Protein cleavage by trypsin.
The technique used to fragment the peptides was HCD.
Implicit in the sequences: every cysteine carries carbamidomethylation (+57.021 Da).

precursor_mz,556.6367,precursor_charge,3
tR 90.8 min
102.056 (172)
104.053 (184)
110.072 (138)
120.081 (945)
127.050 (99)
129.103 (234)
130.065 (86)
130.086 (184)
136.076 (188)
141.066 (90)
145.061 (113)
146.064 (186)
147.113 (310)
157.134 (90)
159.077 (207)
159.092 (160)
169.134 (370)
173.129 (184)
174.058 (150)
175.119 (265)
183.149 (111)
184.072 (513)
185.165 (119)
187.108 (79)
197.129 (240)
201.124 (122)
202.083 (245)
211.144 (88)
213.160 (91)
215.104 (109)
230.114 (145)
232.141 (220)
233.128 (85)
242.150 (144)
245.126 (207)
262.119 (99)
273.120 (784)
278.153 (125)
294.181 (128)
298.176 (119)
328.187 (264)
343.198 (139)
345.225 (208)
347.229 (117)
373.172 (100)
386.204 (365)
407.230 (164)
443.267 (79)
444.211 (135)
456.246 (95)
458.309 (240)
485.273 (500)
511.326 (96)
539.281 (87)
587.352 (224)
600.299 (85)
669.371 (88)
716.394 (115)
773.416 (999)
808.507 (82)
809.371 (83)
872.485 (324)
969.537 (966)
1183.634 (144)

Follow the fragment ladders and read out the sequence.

At charge 3+, a precursor m/z of 556.6367 gives a neutral mass of 1666.888 Da.

y fragments, read from the C-terminus, starting with one water and one proton (19.018):
y1 175.119: +156.101 = R
y2 232.141: +57.022 = G
y3 345.225: +113.084 = L/I
y4 458.309: +113.084 = L/I
y5 587.352: +129.043 = E
y6 716.394: +129.042 = E
y7 773.416: +57.022 = G
y8 872.485: +99.069 = V
y9 969.537: +97.052 = P
y11 1183.634: +214.097 = a mass that would fit D + V
Subtract the last y ion from the whole peptide (MH+): 484.26 = an unread stretch

The b-ion series, read from the N-terminus, with a start of 1.007 (one proton):
b ion 145.061: +144.054 = a mass that would fit G + S
b ion 202.083: +57.022 = G
b ion 273.120: +71.037 = A
b ion 386.204: +113.084 = L/I
b ion 485.273: +99.069 = V
b ion 600.299: +115.026 = D

The complement of y 969.537 lies 99.07 from b 600.299: V

From these steps alone: <144.054>GALVDVPVGEELLGR. I and L are not distinguished.

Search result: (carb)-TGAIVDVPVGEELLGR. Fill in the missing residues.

The gap of 144.054 is (carb)-T, calculated 144.053.
Peptide mass: 1666.889 Da (calculated).

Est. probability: 99%
Fragment assignments:
| m/z | ion |
|---|---|
| 175.119 | y1 |
| 232.141 | y2 |
| 345.225 | y3 |
| 458.309 | y4 |
| 587.352 | y5 |
| 294.181 | y5++ |
| 716.394 | y6 |
| 773.416 | y7 |
| 872.485 | y8 |
| 969.537 | y9 |
| 1183.634 | y11 |
| 145.061 | b1 |
| 202.083 | b2 |
| 273.120 | b3 |
| 386.204 | b4 |
| 485.273 | b5 |
| 600.299 | b6 |
| 184.072 | b2-H2O |
| 245.126 | a3 |
| 169.134 | internal-VP-CO |
| 185.165 | internal-IV-CO |
| 187.108 | internal-VD-CO |
| 197.129 | internal-VP |
| 213.160 | internal-IV |
| 215.104 | internal-VD |
| 242.150 | internal-GAI |
| 328.187 | internal-IVD |
| 102.056 | imm E |